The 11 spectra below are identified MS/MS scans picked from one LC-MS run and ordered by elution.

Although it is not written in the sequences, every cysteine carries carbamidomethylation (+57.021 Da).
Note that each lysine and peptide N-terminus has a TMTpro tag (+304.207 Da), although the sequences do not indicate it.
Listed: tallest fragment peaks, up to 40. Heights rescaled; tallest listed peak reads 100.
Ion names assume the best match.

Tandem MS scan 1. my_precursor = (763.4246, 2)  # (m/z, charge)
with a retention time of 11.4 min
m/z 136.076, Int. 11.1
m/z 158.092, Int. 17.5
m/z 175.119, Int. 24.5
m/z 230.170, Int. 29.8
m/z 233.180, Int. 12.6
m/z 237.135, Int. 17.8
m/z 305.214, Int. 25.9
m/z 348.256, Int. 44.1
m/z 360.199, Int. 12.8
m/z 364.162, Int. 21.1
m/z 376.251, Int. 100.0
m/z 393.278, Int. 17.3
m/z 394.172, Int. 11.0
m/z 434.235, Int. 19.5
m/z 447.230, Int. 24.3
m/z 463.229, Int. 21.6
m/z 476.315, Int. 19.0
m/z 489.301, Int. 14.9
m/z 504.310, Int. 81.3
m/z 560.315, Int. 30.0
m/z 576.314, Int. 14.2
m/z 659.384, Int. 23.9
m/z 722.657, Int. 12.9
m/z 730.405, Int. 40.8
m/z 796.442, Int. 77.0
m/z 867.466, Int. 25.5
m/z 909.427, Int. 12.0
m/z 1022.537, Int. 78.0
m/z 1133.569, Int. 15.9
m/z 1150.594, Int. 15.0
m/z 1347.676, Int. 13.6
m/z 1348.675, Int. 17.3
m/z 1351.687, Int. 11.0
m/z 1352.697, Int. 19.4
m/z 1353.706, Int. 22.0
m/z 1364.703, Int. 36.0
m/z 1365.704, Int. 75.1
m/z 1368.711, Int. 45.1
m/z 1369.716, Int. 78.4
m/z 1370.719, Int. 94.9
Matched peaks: 175.12 (y1+) | 360.20 (y3+) | 447.23 (y4+) | 560.32 (y5+) | 659.38 (y6+) | 796.44 (y7+) | 1022.54 (y9+) | 1150.59 (y10+) | 376.25 (b1+) | 504.31 (b2+) | 730.41 (b4+) | 867.47 (b5+) | 434.24 (b5++) | 158.09 (y1-NH3+) | 1133.57 (y10-NH3+) | 348.26 (a1+) | 476.32 (a2+) | 237.14 (int(HV)) | 364.16 (int(PEH)) | 463.23 (int(PEHV)) | 576.31 (int(PEHVI)) | 305.21 (cleaved tag)
Candidate peptides:
- AQPEHVISQGR [very strong, 99%]
PTMs: only the fixed ones

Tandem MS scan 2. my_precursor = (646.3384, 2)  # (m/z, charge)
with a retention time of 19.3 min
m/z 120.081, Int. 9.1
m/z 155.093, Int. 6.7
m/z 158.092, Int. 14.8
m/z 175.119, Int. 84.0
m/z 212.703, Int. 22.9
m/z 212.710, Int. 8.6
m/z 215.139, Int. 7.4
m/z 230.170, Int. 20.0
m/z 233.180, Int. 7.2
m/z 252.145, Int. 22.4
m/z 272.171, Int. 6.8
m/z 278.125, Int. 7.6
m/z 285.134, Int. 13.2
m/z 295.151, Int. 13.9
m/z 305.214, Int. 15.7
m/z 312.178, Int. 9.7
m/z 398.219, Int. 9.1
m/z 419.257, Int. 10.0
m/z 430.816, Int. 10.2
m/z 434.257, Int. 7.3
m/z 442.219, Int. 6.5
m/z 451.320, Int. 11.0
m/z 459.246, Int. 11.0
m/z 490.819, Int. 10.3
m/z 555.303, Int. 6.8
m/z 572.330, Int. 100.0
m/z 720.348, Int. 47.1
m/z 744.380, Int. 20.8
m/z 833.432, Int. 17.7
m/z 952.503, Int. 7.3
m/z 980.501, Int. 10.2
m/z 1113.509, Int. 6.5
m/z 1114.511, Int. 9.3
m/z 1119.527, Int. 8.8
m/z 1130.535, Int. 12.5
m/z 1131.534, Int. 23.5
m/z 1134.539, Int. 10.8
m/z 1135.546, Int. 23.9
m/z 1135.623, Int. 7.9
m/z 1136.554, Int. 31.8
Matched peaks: 175.12 (y1+) | 312.18 (y2+) | 459.25 (y3+) | 572.33 (y4+) | 744.38 (y6+) | 419.26 (b1+) | 720.35 (b4+) | 833.43 (b5+) | 980.50 (b6+) | 158.09 (y1-NH3+) | 295.15 (y2-NH3+) | 442.22 (y3-NH3+) | 555.30 (y4-NH3+) | 952.50 (a6+) | 285.13 (int(FH)) | 398.22 (int(LFH)) | 120.08 (Imm-F) | 305.21 (cleaved tag)
Candidate peptides:
- NEGDLFHR [very strong, 99%]
PTMs: only the fixed ones

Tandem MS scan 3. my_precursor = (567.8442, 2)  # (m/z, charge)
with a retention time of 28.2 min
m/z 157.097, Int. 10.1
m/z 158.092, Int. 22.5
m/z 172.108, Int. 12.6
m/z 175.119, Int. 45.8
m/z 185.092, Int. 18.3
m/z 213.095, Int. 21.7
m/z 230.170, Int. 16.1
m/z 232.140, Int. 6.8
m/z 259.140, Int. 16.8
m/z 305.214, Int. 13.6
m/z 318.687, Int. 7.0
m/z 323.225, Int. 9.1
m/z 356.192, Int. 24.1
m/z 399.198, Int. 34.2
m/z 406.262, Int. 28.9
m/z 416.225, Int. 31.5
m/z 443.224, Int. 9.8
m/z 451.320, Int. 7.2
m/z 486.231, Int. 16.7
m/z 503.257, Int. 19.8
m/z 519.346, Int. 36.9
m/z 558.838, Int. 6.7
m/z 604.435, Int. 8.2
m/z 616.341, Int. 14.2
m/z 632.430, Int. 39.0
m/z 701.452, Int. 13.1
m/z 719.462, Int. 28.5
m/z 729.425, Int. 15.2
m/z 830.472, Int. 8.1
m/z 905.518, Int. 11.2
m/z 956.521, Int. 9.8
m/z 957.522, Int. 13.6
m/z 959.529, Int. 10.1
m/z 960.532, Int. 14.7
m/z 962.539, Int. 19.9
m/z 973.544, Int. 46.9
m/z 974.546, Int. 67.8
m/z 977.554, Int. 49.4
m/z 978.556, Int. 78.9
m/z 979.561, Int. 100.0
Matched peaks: 175.12 (y1+) | 232.14 (y2+) | 416.23 (y4+) | 503.26 (y5+) | 616.34 (y6+) | 729.43 (y7+) | 406.26 (b1+) | 519.35 (b2+) | 632.43 (b3+) | 719.46 (b4+) | 158.09 (y1-NH3+) | 399.20 (y4-NH3+) | 486.23 (y5-NH3+) | 701.45 (b4-H2O+) | 604.44 (a3+) | 558.84 (precursor-H2O++) | 305.21 (cleaved tag)
Candidate peptides:
- TLLSPSGR [very strong, 99%]
PTMs: only the fixed ones

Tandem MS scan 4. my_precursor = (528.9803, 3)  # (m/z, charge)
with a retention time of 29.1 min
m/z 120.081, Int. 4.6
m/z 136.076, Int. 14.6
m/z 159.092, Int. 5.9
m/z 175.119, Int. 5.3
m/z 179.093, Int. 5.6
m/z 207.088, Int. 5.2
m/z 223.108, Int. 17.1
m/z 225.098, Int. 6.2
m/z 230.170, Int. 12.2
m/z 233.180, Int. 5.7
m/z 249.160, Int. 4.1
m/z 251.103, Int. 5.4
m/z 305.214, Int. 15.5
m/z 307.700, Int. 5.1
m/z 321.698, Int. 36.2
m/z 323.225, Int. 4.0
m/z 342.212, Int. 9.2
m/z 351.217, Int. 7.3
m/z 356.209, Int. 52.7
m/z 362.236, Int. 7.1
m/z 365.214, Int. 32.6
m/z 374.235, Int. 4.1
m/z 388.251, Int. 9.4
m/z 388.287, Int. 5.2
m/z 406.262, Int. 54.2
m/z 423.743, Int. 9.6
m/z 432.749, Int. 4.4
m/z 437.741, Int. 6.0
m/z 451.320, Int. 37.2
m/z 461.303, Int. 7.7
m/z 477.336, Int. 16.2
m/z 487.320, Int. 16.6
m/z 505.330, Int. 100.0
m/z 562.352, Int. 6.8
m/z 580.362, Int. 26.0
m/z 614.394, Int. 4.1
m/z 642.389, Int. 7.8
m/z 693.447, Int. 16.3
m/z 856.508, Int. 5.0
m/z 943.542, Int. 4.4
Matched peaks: 451.32 (y1+) | 580.36 (y2+) | 693.45 (y3+) | 856.51 (y4+) | 943.54 (y5+) | 406.26 (b1+) | 505.33 (b2+) | 642.39 (b3+) | 321.70 (b3++) | 365.21 (b4++) | 562.35 (y2-H2O+) | 487.32 (b2-H2O+) | 356.21 (b4-H2O++) | 437.74 (b5-H2O++) | 477.34 (a2+) | 614.39 (a3+) | 207.09 (int(HS-H2O)) | 223.11 (int(SY-CO)) | 225.10 (int(HS)) | 251.10 (int(SY)) | 136.08 (Imm-Y) | 305.21 (cleaved tag)
Candidate peptides:
- TVHSYLEK [very strong, 99%]
PTMs: only the fixed ones

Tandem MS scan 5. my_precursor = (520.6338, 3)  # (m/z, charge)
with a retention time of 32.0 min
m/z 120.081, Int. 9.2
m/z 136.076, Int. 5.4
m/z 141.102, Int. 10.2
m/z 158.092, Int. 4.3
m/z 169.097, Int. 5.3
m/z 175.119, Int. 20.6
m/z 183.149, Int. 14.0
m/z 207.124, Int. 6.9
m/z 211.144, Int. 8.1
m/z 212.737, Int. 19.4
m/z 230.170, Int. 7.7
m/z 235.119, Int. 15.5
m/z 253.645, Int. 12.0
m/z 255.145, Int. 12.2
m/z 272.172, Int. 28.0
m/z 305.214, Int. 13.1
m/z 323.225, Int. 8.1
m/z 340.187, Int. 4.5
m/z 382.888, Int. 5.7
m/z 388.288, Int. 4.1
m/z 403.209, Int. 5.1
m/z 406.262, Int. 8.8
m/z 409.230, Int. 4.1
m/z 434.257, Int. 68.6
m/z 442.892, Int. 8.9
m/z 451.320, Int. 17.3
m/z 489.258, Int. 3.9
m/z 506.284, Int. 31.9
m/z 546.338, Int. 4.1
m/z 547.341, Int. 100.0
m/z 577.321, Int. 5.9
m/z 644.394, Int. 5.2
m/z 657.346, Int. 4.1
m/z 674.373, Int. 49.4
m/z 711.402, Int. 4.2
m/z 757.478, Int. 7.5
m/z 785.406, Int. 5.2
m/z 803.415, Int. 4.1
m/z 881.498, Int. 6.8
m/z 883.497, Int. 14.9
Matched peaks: 175.12 (y1+) | 272.17 (y2+) | 409.23 (y3+) | 506.28 (y4+) | 253.65 (y4++) | 577.32 (y5+) | 674.37 (y6+) | 803.42 (y7+) | 434.26 (b1+) | 547.34 (b2+) | 644.39 (b3+) | 757.48 (b4+) | 158.09 (y1-NH3+) | 255.15 (y2-NH3+) | 489.26 (y4-NH3+) | 657.35 (y6-NH3+) | 785.41 (y7-H2O+) | 406.26 (a1+) | 141.10 (int(PA-CO)) | 169.10 (int(PA)) | 183.15 (int(IP-CO)) | 207.12 (int(PH-CO)) | 211.14 (int(IP)) | 235.12 (int(PH)) | 340.19 (int(PIE)) | 403.21 (int(PAPH)) | 305.21 (cleaved tag)
Candidate peptides:
- EIPIEPAPHPR [very strong, 99%]
PTMs: only the fixed ones

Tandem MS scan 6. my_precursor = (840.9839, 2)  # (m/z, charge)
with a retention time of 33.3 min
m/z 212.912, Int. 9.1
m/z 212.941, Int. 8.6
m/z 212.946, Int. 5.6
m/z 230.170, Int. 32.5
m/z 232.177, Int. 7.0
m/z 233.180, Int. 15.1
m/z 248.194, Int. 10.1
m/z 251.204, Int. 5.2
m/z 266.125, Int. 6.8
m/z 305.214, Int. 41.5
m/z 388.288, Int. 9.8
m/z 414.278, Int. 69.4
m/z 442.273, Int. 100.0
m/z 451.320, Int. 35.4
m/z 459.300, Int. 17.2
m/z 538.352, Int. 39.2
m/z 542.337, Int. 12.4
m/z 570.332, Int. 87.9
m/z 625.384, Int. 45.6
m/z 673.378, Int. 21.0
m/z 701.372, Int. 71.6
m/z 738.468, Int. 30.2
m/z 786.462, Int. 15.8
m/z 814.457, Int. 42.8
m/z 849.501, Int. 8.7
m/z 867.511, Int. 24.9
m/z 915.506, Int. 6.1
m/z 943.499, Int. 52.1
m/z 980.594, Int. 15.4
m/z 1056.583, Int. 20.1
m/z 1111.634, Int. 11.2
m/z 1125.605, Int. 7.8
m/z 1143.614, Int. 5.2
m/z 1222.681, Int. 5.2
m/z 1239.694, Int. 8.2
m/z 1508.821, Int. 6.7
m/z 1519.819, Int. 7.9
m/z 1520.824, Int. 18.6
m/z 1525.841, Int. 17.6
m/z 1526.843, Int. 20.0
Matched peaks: 451.32 (y1+) | 738.47 (y3+) | 867.51 (y4+) | 980.59 (y5+) | 1111.63 (y6+) | 1239.69 (y7+) | 442.27 (b1+) | 570.33 (b2+) | 701.37 (b3+) | 814.46 (b4+) | 943.50 (b5+) | 849.50 (y4-H2O+) | 414.28 (a1+) | 542.34 (a2+) | 673.38 (a3+) | 786.46 (a4+) | 915.51 (a5+) | 305.21 (cleaved tag)
Candidate peptides:
- HQMLEMRK [very strong, 99%]
PTMs: only the fixed ones

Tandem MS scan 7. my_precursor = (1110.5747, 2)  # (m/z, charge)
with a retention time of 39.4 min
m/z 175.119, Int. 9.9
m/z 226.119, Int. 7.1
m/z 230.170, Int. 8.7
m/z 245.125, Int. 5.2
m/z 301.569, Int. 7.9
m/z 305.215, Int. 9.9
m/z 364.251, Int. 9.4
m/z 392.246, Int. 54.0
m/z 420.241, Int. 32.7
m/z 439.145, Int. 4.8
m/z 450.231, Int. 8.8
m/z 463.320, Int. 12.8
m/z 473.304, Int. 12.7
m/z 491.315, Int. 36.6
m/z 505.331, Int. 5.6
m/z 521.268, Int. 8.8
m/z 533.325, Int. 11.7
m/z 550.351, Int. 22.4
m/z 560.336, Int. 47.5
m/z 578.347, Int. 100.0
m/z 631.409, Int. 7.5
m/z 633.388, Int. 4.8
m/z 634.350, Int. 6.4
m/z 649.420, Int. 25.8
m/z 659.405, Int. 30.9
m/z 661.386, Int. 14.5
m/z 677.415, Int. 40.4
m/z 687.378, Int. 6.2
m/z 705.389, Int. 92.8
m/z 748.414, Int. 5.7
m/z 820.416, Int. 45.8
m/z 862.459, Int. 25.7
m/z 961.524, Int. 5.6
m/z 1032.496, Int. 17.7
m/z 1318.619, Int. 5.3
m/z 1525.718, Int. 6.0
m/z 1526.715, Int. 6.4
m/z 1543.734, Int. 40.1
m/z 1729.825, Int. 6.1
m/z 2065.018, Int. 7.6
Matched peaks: 175.12 (y1+) | 450.23 (y4+) | 521.27 (y5+) | 634.35 (y6+) | 705.39 (y7+) | 820.42 (y8+) | 1032.50 (y10+) | 1318.62 (y13+) | 1543.73 (y15+) | 1729.83 (y17+) | 392.25 (b1+) | 491.32 (b2+) | 578.35 (b3+) | 677.42 (b4+) | 245.13 (y2-NH3+) | 687.38 (y7-H2O+) | 1525.72 (y15-H2O+) | 1526.72 (y15-NH3+) | 473.30 (b2-H2O+) | 560.34 (b3-H2O+) | 659.41 (b4-H2O+) | 364.25 (a1+) | 463.32 (a2+) | 550.35 (a3+) | 649.42 (a4+) | 226.12 (int(PQ)) | 305.22 (cleaved tag)
Candidate peptides:
- SVSVPQGTQPDDALASTSR [very strong, 99%]
PTMs: only the fixed ones

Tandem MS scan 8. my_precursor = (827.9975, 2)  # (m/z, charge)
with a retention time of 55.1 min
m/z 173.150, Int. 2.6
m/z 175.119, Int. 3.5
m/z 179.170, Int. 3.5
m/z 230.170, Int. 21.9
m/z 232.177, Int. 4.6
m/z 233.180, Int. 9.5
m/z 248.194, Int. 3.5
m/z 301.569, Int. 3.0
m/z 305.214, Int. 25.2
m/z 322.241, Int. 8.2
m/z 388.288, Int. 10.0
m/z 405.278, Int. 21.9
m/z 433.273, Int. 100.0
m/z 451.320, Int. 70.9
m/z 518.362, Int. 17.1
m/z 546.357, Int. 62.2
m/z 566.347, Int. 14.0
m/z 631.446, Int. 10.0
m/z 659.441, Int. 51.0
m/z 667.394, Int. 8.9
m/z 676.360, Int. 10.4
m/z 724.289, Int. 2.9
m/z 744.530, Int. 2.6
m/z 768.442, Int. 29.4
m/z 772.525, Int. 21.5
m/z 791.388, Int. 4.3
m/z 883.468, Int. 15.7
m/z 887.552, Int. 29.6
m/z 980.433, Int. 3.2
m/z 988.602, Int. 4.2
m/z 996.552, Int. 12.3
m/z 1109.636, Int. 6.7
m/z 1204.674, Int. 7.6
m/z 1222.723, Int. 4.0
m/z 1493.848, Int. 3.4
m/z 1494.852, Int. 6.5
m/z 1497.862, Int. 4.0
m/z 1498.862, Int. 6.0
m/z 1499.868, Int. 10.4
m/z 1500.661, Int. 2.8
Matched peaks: 451.32 (y1+) | 566.35 (y2+) | 667.39 (y3+) | 768.44 (y4+) | 883.47 (y5+) | 996.55 (y6+) | 1109.64 (y7+) | 1222.72 (y8+) | 433.27 (b1+) | 546.36 (b2+) | 659.44 (b3+) | 772.53 (b4+) | 887.55 (b5+) | 988.60 (b6+) | 1204.67 (b8+) | 405.28 (a1+) | 518.36 (a2+) | 631.45 (a3+) | 744.53 (a4+) | 305.21 (cleaved tag)
Candidate peptides:
- QLLLDTTDK [very strong, 99%]
PTMs: only the fixed ones

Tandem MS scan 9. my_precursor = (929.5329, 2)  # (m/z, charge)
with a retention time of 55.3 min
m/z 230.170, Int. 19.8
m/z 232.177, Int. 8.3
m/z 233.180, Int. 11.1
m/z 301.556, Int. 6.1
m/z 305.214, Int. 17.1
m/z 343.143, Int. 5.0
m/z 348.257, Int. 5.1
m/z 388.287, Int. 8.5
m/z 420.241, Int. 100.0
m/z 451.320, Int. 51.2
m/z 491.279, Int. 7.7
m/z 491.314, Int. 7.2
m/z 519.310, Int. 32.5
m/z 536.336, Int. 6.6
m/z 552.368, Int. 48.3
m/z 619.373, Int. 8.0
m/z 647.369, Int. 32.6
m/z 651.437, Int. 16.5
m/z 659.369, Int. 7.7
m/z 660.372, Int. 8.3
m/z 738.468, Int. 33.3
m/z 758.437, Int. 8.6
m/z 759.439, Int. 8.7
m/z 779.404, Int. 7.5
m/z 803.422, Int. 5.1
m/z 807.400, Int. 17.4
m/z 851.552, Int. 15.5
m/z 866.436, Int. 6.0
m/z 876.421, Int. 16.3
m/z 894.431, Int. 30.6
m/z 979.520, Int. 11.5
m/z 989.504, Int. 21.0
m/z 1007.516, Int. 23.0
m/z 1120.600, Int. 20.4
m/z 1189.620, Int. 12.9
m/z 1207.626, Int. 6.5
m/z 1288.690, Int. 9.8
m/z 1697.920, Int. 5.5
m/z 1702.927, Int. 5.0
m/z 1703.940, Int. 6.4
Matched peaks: 451.32 (y1+) | 552.37 (y2+) | 651.44 (y3+) | 738.47 (y4+) | 851.55 (y5+) | 420.24 (b1+) | 519.31 (b2+) | 647.37 (b3+) | 807.40 (b4+) | 894.43 (b5+) | 1007.52 (b6+) | 1120.60 (b7+) | 1207.63 (b8+) | 876.42 (b5-H2O+) | 989.50 (b6-H2O+) | 1189.62 (b8-H2O+) | 1288.69 (b9-H2O+) | 491.31 (a2+) | 619.37 (a3+) | 779.40 (a4+) | 866.44 (a5+) | 979.52 (a6+) | 305.21 (cleaved tag)
Candidate peptides:
- DVQCSIISVTK [very strong, 99%]
PTMs: only the fixed ones

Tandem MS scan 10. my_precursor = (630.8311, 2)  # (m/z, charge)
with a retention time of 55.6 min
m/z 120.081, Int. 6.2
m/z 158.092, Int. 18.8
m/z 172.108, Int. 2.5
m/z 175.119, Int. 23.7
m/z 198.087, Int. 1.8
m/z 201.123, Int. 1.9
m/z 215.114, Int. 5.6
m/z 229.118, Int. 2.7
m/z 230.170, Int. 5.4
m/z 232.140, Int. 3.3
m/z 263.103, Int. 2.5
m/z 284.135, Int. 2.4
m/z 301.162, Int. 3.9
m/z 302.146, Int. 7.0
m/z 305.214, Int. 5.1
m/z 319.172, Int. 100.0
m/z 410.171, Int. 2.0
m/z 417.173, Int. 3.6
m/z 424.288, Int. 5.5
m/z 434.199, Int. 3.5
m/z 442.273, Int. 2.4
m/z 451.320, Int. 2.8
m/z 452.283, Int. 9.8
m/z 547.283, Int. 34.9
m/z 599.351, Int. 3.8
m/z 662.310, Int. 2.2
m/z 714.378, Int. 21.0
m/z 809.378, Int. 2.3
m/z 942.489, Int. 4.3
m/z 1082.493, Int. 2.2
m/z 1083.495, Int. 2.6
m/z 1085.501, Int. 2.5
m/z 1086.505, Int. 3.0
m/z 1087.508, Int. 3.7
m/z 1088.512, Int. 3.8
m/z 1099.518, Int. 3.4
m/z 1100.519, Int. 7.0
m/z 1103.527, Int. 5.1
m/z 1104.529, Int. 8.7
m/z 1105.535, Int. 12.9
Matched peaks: 175.12 (y1+) | 232.14 (y2+) | 319.17 (y3+) | 434.20 (y4+) | 547.28 (y5+) | 662.31 (y6+) | 809.38 (y7+) | 452.28 (b1+) | 599.35 (b2+) | 714.38 (b3+) | 942.49 (b5+) | 158.09 (y1-NH3+) | 215.11 (y2-NH3+) | 301.16 (y3-H2O+) | 302.15 (y3-NH3+) | 417.17 (y4-NH3+) | 424.29 (a1+) | 201.12 (int(DI-CO)) | 229.12 (int(DI)) | 263.10 (int(FD)) | 120.08 (Imm-F) | 305.21 (cleaved tag)
Candidate peptides:
- FFDIDSGR [very strong, 99%]
PTMs: only the fixed ones

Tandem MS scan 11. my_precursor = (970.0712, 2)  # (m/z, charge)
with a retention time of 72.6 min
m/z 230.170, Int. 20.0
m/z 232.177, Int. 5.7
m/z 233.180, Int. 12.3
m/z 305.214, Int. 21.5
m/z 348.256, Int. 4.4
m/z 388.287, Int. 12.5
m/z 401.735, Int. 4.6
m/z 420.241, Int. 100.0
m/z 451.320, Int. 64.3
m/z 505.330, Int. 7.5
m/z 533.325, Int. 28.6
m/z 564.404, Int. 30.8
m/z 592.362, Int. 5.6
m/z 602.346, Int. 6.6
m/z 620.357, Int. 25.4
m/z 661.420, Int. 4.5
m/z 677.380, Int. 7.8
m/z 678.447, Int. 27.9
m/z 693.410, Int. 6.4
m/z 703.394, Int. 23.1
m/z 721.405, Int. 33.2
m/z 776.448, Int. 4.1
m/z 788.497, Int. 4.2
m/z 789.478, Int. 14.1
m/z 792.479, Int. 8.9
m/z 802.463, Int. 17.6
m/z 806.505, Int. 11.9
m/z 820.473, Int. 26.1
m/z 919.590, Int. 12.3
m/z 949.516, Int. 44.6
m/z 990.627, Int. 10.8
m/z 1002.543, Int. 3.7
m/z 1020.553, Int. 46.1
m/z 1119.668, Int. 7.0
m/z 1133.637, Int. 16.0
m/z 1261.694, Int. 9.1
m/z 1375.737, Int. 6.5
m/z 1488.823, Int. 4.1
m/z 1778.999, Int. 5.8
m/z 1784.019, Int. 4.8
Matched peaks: 451.32 (y1+) | 564.40 (y2+) | 678.45 (y3+) | 806.51 (y4+) | 919.59 (y5+) | 990.63 (y6+) | 1119.67 (y7+) | 420.24 (b1+) | 533.33 (b2+) | 620.36 (b3+) | 721.41 (b4+) | 820.47 (b5+) | 949.52 (b6+) | 1020.55 (b7+) | 1133.64 (b8+) | 1261.69 (b9+) | 1375.74 (b10+) | 1488.82 (b11+) | 661.42 (y3-NH3+) | 788.50 (y4-H2O+) | 789.48 (y4-NH3+) | 602.35 (b3-H2O+) | 703.39 (b4-H2O+) | 802.46 (b5-H2O+) | 1002.54 (b7-H2O+) | 505.33 (a2+) | 592.36 (a3+) | 693.41 (a4+) | 792.48 (a5+) | 305.21 (cleaved tag)
Candidate peptides:
- DLSTVEALQNLK [very strong, 99%]
PTMs: only the fixed ones

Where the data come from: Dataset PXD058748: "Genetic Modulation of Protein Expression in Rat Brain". The origin of the sample is Rattus norvegicus. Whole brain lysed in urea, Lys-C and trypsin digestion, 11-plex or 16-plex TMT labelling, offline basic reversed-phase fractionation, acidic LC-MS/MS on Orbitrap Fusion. Experimental condition: material: whole brain. The protease here was trypsin. The instrument was Orbitrap Fusion, and the fragmentation method was HCD.